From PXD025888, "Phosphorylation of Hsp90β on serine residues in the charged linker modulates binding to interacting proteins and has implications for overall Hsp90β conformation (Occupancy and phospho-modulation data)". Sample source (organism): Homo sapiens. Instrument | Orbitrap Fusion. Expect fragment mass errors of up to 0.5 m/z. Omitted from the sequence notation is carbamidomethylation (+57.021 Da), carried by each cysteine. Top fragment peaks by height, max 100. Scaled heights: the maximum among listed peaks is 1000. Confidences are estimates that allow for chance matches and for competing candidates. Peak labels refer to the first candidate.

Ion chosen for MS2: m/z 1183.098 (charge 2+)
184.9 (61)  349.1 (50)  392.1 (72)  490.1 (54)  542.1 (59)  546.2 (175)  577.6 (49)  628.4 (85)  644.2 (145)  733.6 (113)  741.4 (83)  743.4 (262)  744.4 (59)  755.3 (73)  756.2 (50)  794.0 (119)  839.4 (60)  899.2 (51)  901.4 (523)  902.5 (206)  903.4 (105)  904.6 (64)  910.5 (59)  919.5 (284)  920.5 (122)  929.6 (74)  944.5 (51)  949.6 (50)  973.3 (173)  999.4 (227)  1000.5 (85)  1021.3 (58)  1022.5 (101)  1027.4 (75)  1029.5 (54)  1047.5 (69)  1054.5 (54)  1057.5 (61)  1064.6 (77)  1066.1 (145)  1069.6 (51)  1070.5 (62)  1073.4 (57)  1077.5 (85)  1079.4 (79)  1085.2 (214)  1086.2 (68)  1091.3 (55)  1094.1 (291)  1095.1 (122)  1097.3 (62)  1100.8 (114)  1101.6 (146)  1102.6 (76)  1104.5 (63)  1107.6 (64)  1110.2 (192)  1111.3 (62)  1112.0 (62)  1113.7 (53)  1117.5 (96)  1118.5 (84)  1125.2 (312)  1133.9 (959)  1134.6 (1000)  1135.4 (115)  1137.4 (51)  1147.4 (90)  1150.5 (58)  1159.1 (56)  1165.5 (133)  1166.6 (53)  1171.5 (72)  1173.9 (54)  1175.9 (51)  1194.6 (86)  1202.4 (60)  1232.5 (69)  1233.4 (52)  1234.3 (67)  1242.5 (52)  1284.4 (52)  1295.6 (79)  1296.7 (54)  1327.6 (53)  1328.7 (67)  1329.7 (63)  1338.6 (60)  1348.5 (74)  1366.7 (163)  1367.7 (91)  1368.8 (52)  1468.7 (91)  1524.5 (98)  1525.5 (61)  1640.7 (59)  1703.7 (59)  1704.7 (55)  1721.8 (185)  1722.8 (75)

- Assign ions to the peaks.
  490.1 is y4, 644.2 is y6 +PG, 999.4 is y9 +PEE, 1171.5 is y11 +TA, 628.4 is b5, 743.4 is b6 +D, 1194.6 is b10, 1295.6 is b11 +T, 1366.7 is b12 +A, 1721.8 is b15 +PEE, 392.1 is y4-H3PO4, 546.2 is y6-H3PO4, 755.3 is y7-H2O, 901.4 is y9-H3PO4, 1073.4 is y11-H3PO4, 1338.6 is y13-H3PO4, 1066.1 is y20-H3PO4++, 1134.6 is precursor-H3PO4++, 744.4 is b6 iso1, 1000.5 is y9 iso1, 1296.7 is b11 iso1, 1367.7 is b12 iso1, 1722.8 is b15 iso1

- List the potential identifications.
  K(+8.01)K(+8.01)LELDGEK(+8.01)ETAPEEPGS(+79.97)PAK(+8.01), 99%